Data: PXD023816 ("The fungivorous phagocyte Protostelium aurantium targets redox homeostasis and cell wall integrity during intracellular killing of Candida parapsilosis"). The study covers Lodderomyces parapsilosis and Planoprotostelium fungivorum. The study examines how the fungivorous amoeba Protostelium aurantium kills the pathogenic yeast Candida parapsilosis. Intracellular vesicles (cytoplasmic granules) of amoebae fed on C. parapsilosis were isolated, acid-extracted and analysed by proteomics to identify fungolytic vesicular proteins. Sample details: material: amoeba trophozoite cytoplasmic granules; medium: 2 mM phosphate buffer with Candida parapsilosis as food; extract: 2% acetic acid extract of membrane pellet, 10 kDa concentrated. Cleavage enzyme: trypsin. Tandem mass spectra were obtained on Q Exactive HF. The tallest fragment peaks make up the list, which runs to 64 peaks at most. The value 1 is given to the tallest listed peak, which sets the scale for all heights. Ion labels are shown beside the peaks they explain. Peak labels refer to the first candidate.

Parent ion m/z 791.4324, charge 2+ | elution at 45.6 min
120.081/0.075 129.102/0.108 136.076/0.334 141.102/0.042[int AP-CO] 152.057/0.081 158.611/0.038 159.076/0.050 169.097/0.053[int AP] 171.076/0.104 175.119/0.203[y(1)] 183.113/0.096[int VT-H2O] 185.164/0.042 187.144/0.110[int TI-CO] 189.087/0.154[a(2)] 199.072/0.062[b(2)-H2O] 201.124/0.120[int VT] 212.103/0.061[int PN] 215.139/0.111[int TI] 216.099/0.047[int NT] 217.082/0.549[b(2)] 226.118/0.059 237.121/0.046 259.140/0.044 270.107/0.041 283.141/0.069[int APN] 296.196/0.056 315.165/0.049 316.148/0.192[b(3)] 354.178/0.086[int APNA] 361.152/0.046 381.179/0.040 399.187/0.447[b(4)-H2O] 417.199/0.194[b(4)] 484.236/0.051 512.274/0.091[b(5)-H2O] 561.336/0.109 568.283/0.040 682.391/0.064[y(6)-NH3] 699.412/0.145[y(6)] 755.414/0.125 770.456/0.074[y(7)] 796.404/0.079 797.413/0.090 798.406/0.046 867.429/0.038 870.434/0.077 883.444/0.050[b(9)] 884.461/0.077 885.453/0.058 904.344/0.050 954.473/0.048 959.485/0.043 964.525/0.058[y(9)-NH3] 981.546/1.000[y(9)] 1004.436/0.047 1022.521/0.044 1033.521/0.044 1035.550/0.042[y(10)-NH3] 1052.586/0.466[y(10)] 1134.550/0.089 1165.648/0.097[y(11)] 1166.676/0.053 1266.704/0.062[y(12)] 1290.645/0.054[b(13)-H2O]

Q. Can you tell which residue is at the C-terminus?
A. Residue: arginine (R).

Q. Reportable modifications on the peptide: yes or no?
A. No, there is none to report.

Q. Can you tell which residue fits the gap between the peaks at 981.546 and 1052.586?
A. gap=71.040; residue=alanine (A); residue mass=71.037

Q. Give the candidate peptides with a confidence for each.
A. SEVTIAPNAPNTIVR
Estimated probability: 99%
Alternative assignments: none close

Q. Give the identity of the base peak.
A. Assignment for m/z 981.546: y(9), i.e. the last 9 residues (PNAPNTIVR), charge 1+.

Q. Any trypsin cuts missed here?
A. No.